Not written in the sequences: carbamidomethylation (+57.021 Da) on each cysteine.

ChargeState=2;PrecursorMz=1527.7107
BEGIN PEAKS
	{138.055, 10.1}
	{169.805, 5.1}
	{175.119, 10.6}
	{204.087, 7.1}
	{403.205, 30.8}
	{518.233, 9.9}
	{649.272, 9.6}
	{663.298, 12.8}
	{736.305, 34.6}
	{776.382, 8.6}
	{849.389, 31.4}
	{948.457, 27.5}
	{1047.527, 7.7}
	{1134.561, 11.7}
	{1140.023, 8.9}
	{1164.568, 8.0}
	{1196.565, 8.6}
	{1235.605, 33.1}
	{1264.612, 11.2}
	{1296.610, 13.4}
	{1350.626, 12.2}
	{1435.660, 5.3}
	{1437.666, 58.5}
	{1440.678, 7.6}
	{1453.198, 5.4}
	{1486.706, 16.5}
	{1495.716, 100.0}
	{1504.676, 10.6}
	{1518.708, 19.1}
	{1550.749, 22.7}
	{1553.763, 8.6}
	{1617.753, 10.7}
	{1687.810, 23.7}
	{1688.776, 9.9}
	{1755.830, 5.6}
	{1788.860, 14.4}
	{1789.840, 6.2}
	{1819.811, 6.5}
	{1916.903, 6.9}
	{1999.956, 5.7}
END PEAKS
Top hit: ALYDAELSQM[Oxidation]QTHISDTSVVLSMDNNR (confidence 0.99)
Elemental formula: C126H204N36O48S2
Precursor mass error: -0.1 ppm
Backbone bonds with an ion: 20 of 26
Measured neutral mass: 3053.407 Da
Interpreted peaks: 175.12 [y1]; 403.21 [y3]; 518.23 [y4]; 649.27 [y5]; 663.30 [b6]; 736.31 [y6]; 776.38 [b7]; 849.39 [y7]; 948.46 [y8]; 1047.53 [y9]; 1134.56 [y10]; 1140.02 [y20^2]; 1164.57 [y21-CH4SO^2]; 1196.57 [y21^2]; 1235.61 [y11]; 1264.61 [y23-CH4SO^2]; 1296.61 [y23^2]; 1350.63 [y12]; 1435.66 [y25^2]; 1437.67 [y13]; 1440.68 [b13-CH4SO]; 1495.72 [parent-CH4SO^2]; 1504.68 [b13]; 1518.71 [parent-H2O^2]; 1550.75 [y14]; 1553.76 [b14-CH4SO]; 1617.75 [b14]; 1687.81 [y15]; 1755.83 [b16-CH4SO]; 1788.86 [y16]; 1819.81 [b16]; 1916.90 [y17]; 1999.96 [y18-CH4SO]

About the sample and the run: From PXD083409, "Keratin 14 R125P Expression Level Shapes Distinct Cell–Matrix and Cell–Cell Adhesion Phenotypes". Source species: Homo sapiens. Sample details: material: integrin adhesion complexes from keratinocytes; time: 72 h culture; extract: DTBP-crosslinked integrin adhesion complex isolation, in-gel trypsin digestion. The digest was prepared with trypsin. Instrument for these spectra: Q Exactive HF.